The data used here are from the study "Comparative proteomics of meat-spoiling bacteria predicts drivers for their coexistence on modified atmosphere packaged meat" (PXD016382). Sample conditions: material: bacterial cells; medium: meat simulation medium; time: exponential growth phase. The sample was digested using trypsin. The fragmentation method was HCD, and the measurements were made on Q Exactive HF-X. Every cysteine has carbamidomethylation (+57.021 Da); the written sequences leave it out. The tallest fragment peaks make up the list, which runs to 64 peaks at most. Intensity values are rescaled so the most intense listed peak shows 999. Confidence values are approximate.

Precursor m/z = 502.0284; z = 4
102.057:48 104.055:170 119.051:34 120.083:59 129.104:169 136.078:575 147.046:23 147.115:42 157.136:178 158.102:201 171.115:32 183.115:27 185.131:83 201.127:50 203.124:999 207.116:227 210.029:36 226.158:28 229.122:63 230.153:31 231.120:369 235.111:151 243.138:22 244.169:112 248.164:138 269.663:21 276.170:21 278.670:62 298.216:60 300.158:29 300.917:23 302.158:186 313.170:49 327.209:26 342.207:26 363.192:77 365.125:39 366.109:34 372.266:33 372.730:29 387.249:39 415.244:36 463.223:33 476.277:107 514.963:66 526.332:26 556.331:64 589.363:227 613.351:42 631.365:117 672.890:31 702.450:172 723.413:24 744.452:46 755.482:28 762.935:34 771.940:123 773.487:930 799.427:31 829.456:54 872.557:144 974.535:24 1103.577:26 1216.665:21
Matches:
1. YAIDPTKLETELGW(ox)KPK, 75%
Neutral mass: 2004.084 Da
Fragment annotation:
136.078 → Imm-Y
207.116 → a2
129.104 → y1-H2O
235.111 → b2
771.940 → y13^2
631.365 → y5
244.169 → y2
514.963 → y13^3
556.331 → y4-H2O
829.456 → y14^2
102.057 → Imm-E
744.452 → y6
147.115 → y1
762.935 → y13-H2O^2
463.223 → b4
372.266 → y3
672.890 → y11^2
372.730 → y6^2
300.158 → internal AID
226.158 → y2-H2O
1103.577 → y9
327.209 → internal PTK
723.413 → y12^2
974.535 → y8
1216.665 → y10